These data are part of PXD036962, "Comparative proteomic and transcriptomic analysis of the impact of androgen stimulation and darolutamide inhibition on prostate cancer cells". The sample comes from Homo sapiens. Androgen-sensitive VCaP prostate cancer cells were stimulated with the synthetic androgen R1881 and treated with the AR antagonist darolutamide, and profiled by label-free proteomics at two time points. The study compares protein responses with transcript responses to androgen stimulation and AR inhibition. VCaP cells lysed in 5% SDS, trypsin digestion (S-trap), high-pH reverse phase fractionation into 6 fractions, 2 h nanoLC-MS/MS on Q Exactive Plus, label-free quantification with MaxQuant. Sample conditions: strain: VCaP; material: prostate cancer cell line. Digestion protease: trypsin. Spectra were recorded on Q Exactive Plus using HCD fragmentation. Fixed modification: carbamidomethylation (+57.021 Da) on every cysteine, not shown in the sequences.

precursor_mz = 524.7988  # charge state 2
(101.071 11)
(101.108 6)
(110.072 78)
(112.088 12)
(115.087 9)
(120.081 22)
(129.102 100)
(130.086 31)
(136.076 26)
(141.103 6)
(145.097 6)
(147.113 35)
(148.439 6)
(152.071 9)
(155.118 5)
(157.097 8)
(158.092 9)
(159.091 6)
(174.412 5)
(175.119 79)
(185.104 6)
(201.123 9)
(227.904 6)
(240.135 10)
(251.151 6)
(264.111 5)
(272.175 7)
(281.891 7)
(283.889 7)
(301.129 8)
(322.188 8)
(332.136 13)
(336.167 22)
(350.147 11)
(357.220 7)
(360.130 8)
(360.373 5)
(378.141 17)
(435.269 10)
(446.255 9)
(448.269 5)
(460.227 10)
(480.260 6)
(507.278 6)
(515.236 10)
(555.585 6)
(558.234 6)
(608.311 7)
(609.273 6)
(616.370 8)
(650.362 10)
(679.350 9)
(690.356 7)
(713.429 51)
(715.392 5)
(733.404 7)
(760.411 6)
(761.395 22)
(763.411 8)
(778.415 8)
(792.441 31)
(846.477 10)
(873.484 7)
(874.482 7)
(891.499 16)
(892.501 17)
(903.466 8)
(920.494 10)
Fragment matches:
ion	m/z
immonium Q	101.071
a1	101.108
immonium R-NH3	112.088
immonium F	120.081
y1-NH3	158.092
y1	175.119
b2-NH3	240.135
y2	322.188
y6	608.311
y7	679.350
y8	792.441
b9	874.482
y9-NH3	903.466
y9	920.494
Possible identities:
#1 KQLAASAGFR (firm, 99%)
Molecular formula: C46H77N15O13
Monoisotopic mass: 1047.5825 Da
Error: +0.5 ppm
Share of listed intensity explained: 24%
Observed mass: 1047.583 Da
Stretches of unproven order: A5-G8